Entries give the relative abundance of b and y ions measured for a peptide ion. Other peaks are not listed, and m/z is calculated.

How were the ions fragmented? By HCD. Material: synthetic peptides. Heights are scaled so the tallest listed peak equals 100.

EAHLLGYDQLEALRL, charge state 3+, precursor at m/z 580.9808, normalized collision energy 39
> m/z:132.10; RelativeIntensity:3; ann:y(1)
> m/z:201.09; RelativeIntensity:5; ann:b(2)
> m/z:288.20; RelativeIntensity:17; ann:y(2)
> m/z:338.15; RelativeIntensity:56; ann:b(3)
> m/z:401.29; RelativeIntensity:15; ann:y(3)
> m/z:450.22; RelativeIntensity:2; ann:b(8) 2+
> m/z:451.23; RelativeIntensity:35; ann:b(4)
> m/z:472.32; RelativeIntensity:53; ann:y(4)
> m/z:564.31; RelativeIntensity:19; ann:b(5)
> m/z:601.37; RelativeIntensity:100; ann:y(5)
> m/z:621.34; RelativeIntensity:23; ann:b(6)
> m/z:714.45; RelativeIntensity:33; ann:y(6)
> m/z:784.40; RelativeIntensity:11; ann:b(7)
> m/z:842.51; RelativeIntensity:4; ann:y(7)
> m/z:899.43; RelativeIntensity:11; ann:b(8)
> m/z:957.54; RelativeIntensity:3; ann:y(8)
> m/z:1027.48; RelativeIntensity:7; ann:b(9)

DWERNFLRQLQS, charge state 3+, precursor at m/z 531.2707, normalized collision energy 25
> m/z:106.05; RelativeIntensity:20; ann:y(1)
> m/z:234.11; RelativeIntensity:5; ann:y(2)
> m/z:302.11; RelativeIntensity:11; ann:b(2)
> m/z:559.28; RelativeIntensity:5; ann:b(8) 2+
> m/z:623.31; RelativeIntensity:29; ann:b(9) 2+
> m/z:631.35; RelativeIntensity:7; ann:y(5)
> m/z:645.85; RelativeIntensity:15; ann:y(10) 2+
> m/z:679.85; RelativeIntensity:100; ann:b(10) 2+
> m/z:701.30; RelativeIntensity:6; ann:b(5)
> m/z:743.88; RelativeIntensity:95; ann:b(11) 2+
> m/z:848.37; RelativeIntensity:6; ann:b(6)

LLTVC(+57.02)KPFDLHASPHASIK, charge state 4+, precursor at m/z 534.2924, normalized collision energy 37
> m/z:147.11; RelativeIntensity:54; ann:y(1)
> m/z:227.18; RelativeIntensity:67; ann:b(2)
> m/z:260.20; RelativeIntensity:21; ann:y(2)
> m/z:278.17; RelativeIntensity:3; ann:y(5) 2+
> m/z:316.51; RelativeIntensity:6; ann:y(9) 3+
> m/z:326.69; RelativeIntensity:11; ann:y(6) 2+
> m/z:328.22; RelativeIntensity:10; ann:b(3)
> m/z:347.23; RelativeIntensity:33; ann:y(3)
> m/z:354.20; RelativeIntensity:7; ann:y(10) 3+
> m/z:370.21; RelativeIntensity:3; ann:y(7) 2+
> m/z:405.73; RelativeIntensity:3; ann:y(8) 2+
> m/z:418.27; RelativeIntensity:32; ann:y(4)
> m/z:473.92; RelativeIntensity:4; ann:y(13) 3+
> m/z:474.26; RelativeIntensity:56; ann:y(9) 2+
> m/z:516.62; RelativeIntensity:4; ann:y(14) 3+
> m/z:530.80; RelativeIntensity:24; ann:y(10) 2+
> m/z:555.32; RelativeIntensity:20; ann:y(5)
> m/z:569.96; RelativeIntensity:12; ann:y(15) 3+
> m/z:588.31; RelativeIntensity:12; ann:y(11) 2+
> m/z:636.66; RelativeIntensity:9; ann:y(17) 3+
> m/z:652.38; RelativeIntensity:67; ann:y(6)
> m/z:661.85; RelativeIntensity:12; ann:y(12) 2+
> m/z:662.86; RelativeIntensity:6; ann:b(11) 2+
> m/z:663.35; RelativeIntensity:4; ann:b(18) 3+
> m/z:674.36; RelativeIntensity:3; ann:y(18) 3+
> m/z:710.37; RelativeIntensity:100; ann:y(13) 2+
> m/z:739.41; RelativeIntensity:57; ann:y(7)
> m/z:774.42; RelativeIntensity:24; ann:y(14) 2+
> m/z:810.45; RelativeIntensity:86; ann:y(8)
> m/z:854.44; RelativeIntensity:22; ann:y(15) 2+
> m/z:903.97; RelativeIntensity:6; ann:y(16) 2+
> m/z:947.51; RelativeIntensity:35; ann:y(9)
> m/z:1060.59; RelativeIntensity:13; ann:y(10)
> m/z:1074.57; RelativeIntensity:6; ann:b(9)
> m/z:1175.62; RelativeIntensity:8; ann:y(11)
> m/z:1322.69; RelativeIntensity:4; ann:y(12)
> m/z:1419.74; RelativeIntensity:18; ann:y(13)

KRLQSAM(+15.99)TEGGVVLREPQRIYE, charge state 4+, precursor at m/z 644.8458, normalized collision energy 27
> m/z:148.06; RelativeIntensity:12; ann:y(1)
> m/z:342.71; RelativeIntensity:8; ann:b(6) 2+
> m/z:416.23; RelativeIntensity:12; ann:b(7) 2+
> m/z:466.75; RelativeIntensity:8; ann:b(8) 2+
> m/z:526.35; RelativeIntensity:4; ann:b(4)
> m/z:531.27; RelativeIntensity:15; ann:b(9) 2+
> m/z:559.78; RelativeIntensity:4; ann:b(10) 2+
> m/z:602.33; RelativeIntensity:8; ann:y(9) 2+
> m/z:631.66; RelativeIntensity:4; ann:y(16) 3+
> m/z:651.86; RelativeIntensity:15; ann:y(10) 2+
> m/z:684.42; RelativeIntensity:12; ann:b(6)
> m/z:701.40; RelativeIntensity:4; ann:y(11) 2+
> m/z:729.91; RelativeIntensity:15; ann:y(12) 2+
> m/z:758.42; RelativeIntensity:100; ann:y(13) 2+
> m/z:805.42; RelativeIntensity:4; ann:y(6)
> m/z:816.76; RelativeIntensity:4; ann:y(21) 3+
> m/z:822.94; RelativeIntensity:31; ann:y(14) 2+
> m/z:831.45; RelativeIntensity:4; ann:b(7)
> m/z:873.46; RelativeIntensity:50; ann:y(15) 2+
> m/z:946.98; RelativeIntensity:12; ann:y(16) 2+

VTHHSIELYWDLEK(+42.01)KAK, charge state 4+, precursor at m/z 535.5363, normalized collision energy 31
> m/z:147.11; RelativeIntensity:37; ann:y(1)
> m/z:201.12; RelativeIntensity:22; ann:b(2)
> m/z:218.15; RelativeIntensity:14; ann:y(2)
> m/z:281.64; RelativeIntensity:11; ann:b(5) 2+
> m/z:338.18; RelativeIntensity:27; ann:b(3)
> m/z:346.24; RelativeIntensity:28; ann:y(3)
> m/z:379.74; RelativeIntensity:66; ann:y(6) 2+
> m/z:402.70; RelativeIntensity:45; ann:b(7) 2+
> m/z:408.22; RelativeIntensity:8; ann:y(9) 3+
> m/z:437.26; RelativeIntensity:9; ann:y(7) 2+
> m/z:459.25; RelativeIntensity:48; ann:b(8) 2+
> m/z:475.24; RelativeIntensity:8; ann:b(4)
> m/z:516.35; RelativeIntensity:69; ann:y(4)
> m/z:530.30; RelativeIntensity:60; ann:y(8) 2+
> m/z:540.78; RelativeIntensity:38; ann:b(9) 2+
> m/z:562.27; RelativeIntensity:28; ann:b(5)
> m/z:601.32; RelativeIntensity:24; ann:y(14) 3+
> m/z:611.83; RelativeIntensity:75; ann:y(9) 2+
> m/z:645.39; RelativeIntensity:78; ann:y(5)
> m/z:647.01; RelativeIntensity:57; ann:y(15) 3+
> m/z:668.37; RelativeIntensity:36; ann:y(10) 2+
> m/z:675.36; RelativeIntensity:20; ann:b(6)
> m/z:680.69; RelativeIntensity:55; ann:y(16) 3+
> m/z:691.33; RelativeIntensity:39; ann:b(11) 2+
> m/z:732.89; RelativeIntensity:42; ann:y(11) 2+
> m/z:758.48; RelativeIntensity:59; ann:y(6)
> m/z:804.40; RelativeIntensity:49; ann:b(7)
> m/z:832.95; RelativeIntensity:20; ann:y(13) 2+
> m/z:873.50; RelativeIntensity:100; ann:y(7)
> m/z:901.48; RelativeIntensity:52; ann:y(14) 2+
> m/z:917.48; RelativeIntensity:52; ann:b(8)
> m/z:1059.58; RelativeIntensity:60; ann:y(8)
> m/z:1080.55; RelativeIntensity:27; ann:b(9)
> m/z:1222.65; RelativeIntensity:12; ann:y(9)

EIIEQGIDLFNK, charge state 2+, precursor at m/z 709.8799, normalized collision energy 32
> m/z:147.11; RelativeIntensity:7; ann:y(1)
> m/z:243.13; RelativeIntensity:100; ann:b(2)
> m/z:261.16; RelativeIntensity:29; ann:y(2)
> m/z:356.22; RelativeIntensity:11; ann:b(3)
> m/z:408.22; RelativeIntensity:29; ann:y(3)
> m/z:467.75; RelativeIntensity:3; ann:y(8) 2+
> m/z:485.26; RelativeIntensity:5; ann:b(4)
> m/z:521.31; RelativeIntensity:25; ann:y(4)
> m/z:532.27; RelativeIntensity:1; ann:y(9) 2+
> m/z:588.82; RelativeIntensity:1; ann:y(10) 2+
> m/z:613.32; RelativeIntensity:1; ann:b(5)
> m/z:636.34; RelativeIntensity:32; ann:y(5)
> m/z:670.34; RelativeIntensity:2; ann:b(6)
> m/z:749.42; RelativeIntensity:8; ann:y(6)
> m/z:806.44; RelativeIntensity:62; ann:y(7)
> m/z:898.45; RelativeIntensity:2; ann:b(8)
> m/z:934.50; RelativeIntensity:20; ann:y(8)
> m/z:1063.54; RelativeIntensity:45; ann:y(9)
> m/z:1176.63; RelativeIntensity:30; ann:y(10)

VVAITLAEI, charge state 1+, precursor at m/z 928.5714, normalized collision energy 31
> m/z:199.14; RelativeIntensity:39; ann:b(2)
> m/z:270.18; RelativeIntensity:100; ann:b(3)
> m/z:383.27; RelativeIntensity:28; ann:b(4)
> m/z:484.31; RelativeIntensity:64; ann:b(5)
> m/z:597.40; RelativeIntensity:20; ann:b(6)
> m/z:668.43; RelativeIntensity:24; ann:b(7)

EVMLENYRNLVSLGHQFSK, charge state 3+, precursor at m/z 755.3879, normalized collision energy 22
> m/z:229.12; RelativeIntensity:29; ann:b(2)
> m/z:360.16; RelativeIntensity:14; ann:b(3)
> m/z:631.81; RelativeIntensity:29; ann:b(10) 2+
> m/z:703.35; RelativeIntensity:29; ann:y(6)
> m/z:831.94; RelativeIntensity:14; ann:y(14) 2+
> m/z:896.46; RelativeIntensity:57; ann:y(15) 2+
> m/z:903.47; RelativeIntensity:71; ann:y(8)
> m/z:953.00; RelativeIntensity:43; ann:y(16) 2+
> m/z:1002.54; RelativeIntensity:14; ann:y(9)
> m/z:1018.52; RelativeIntensity:100; ann:y(17) 2+

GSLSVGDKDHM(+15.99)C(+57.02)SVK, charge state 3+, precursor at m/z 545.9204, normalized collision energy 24
> m/z:145.06; RelativeIntensity:6; ann:b(2)
> m/z:147.11; RelativeIntensity:2; ann:y(1)
> m/z:258.14; RelativeIntensity:4; ann:b(3)
> m/z:345.18; RelativeIntensity:6; ann:b(4)
> m/z:389.17; RelativeIntensity:4; ann:y(6) 2+
> m/z:510.73; RelativeIntensity:6; ann:y(8) 2+
> m/z:568.25; RelativeIntensity:4; ann:y(9) 2+
> m/z:596.76; RelativeIntensity:48; ann:y(10) 2+
> m/z:646.29; RelativeIntensity:38; ann:y(11) 2+
> m/z:689.81; RelativeIntensity:100; ann:y(12) 2+
> m/z:745.32; RelativeIntensity:4; ann:b(14) 2+
> m/z:746.35; RelativeIntensity:25; ann:y(13) 2+

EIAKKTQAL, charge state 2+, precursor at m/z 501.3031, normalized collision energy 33
> m/z:132.10; RelativeIntensity:20; ann:y(1)
> m/z:203.14; RelativeIntensity:27; ann:y(2)
> m/z:243.13; RelativeIntensity:26; ann:b(2)
> m/z:314.17; RelativeIntensity:5; ann:b(3)
> m/z:331.20; RelativeIntensity:3; ann:y(3)
> m/z:344.72; RelativeIntensity:7; ann:y(6) 2+
> m/z:380.24; RelativeIntensity:30; ann:y(7) 2+
> m/z:400.24; RelativeIntensity:2; ann:b(7) 2+
> m/z:432.25; RelativeIntensity:4; ann:y(4)
> m/z:435.76; RelativeIntensity:23; ann:b(8) 2+
> m/z:436.78; RelativeIntensity:18; ann:y(8) 2+
> m/z:560.34; RelativeIntensity:30; ann:y(5)
> m/z:570.36; RelativeIntensity:3; ann:b(5)
> m/z:671.41; RelativeIntensity:8; ann:b(6)
> m/z:688.44; RelativeIntensity:32; ann:y(6)
> m/z:759.47; RelativeIntensity:100; ann:y(7)
> m/z:799.47; RelativeIntensity:6; ann:b(7)
> m/z:870.50; RelativeIntensity:5; ann:b(8)

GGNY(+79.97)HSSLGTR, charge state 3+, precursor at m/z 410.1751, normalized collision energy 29
> m/z:115.05; RelativeIntensity:24; ann:b(2)
> m/z:175.12; RelativeIntensity:22; ann:y(1)
> m/z:333.19; RelativeIntensity:100; ann:y(3)
> m/z:379.20; RelativeIntensity:25; ann:y(7) 2+
> m/z:446.27; RelativeIntensity:39; ann:y(4)
> m/z:500.72; RelativeIntensity:38; ann:y(8) 2+
> m/z:533.30; RelativeIntensity:46; ann:y(5)
> m/z:557.74; RelativeIntensity:24; ann:y(9) 2+
> m/z:620.34; RelativeIntensity:55; ann:y(6)
> m/z:757.40; RelativeIntensity:7; ann:y(7)

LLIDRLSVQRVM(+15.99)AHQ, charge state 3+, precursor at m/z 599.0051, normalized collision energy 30
> m/z:147.08; RelativeIntensity:100; ann:y(1)
> m/z:227.18; RelativeIntensity:19; ann:b(2)
> m/z:284.14; RelativeIntensity:13; ann:y(2)
> m/z:355.17; RelativeIntensity:4; ann:y(3)
> m/z:455.29; RelativeIntensity:3; ann:b(4)
> m/z:502.21; RelativeIntensity:1; ann:y(4)
> m/z:592.81; RelativeIntensity:3; ann:y(10) 2+
> m/z:597.87; RelativeIntensity:9; ann:b(10) 2+
> m/z:601.28; RelativeIntensity:2; ann:y(5)
> m/z:647.40; RelativeIntensity:2; ann:b(11) 2+
> m/z:670.86; RelativeIntensity:10; ann:y(11) 2+
> m/z:720.92; RelativeIntensity:8; ann:b(12) 2+
> m/z:728.38; RelativeIntensity:2; ann:y(12) 2+
> m/z:756.44; RelativeIntensity:21; ann:b(13) 2+
> m/z:784.92; RelativeIntensity:19; ann:y(13) 2+
> m/z:824.97; RelativeIntensity:91; ann:b(14) 2+
> m/z:841.46; RelativeIntensity:8; ann:y(14) 2+

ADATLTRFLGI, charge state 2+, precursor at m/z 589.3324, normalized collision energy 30
> m/z:132.10; RelativeIntensity:26; ann:y(1)
> m/z:187.07; RelativeIntensity:39; ann:b(2)
> m/z:189.12; RelativeIntensity:42; ann:y(2)
> m/z:258.11; RelativeIntensity:22; ann:b(3)
> m/z:302.21; RelativeIntensity:5; ann:y(3)
> m/z:359.16; RelativeIntensity:20; ann:b(4)
> m/z:365.20; RelativeIntensity:11; ann:b(7) 2+
> m/z:605.38; RelativeIntensity:22; ann:y(5)
> m/z:706.42; RelativeIntensity:100; ann:y(6)
> m/z:729.39; RelativeIntensity:16; ann:b(7)
> m/z:819.51; RelativeIntensity:88; ann:y(7)
> m/z:876.46; RelativeIntensity:24; ann:b(8)
> m/z:920.56; RelativeIntensity:56; ann:y(8)
> m/z:989.54; RelativeIntensity:39; ann:b(9)
> m/z:991.59; RelativeIntensity:29; ann:y(9)
> m/z:1046.56; RelativeIntensity:17; ann:b(10)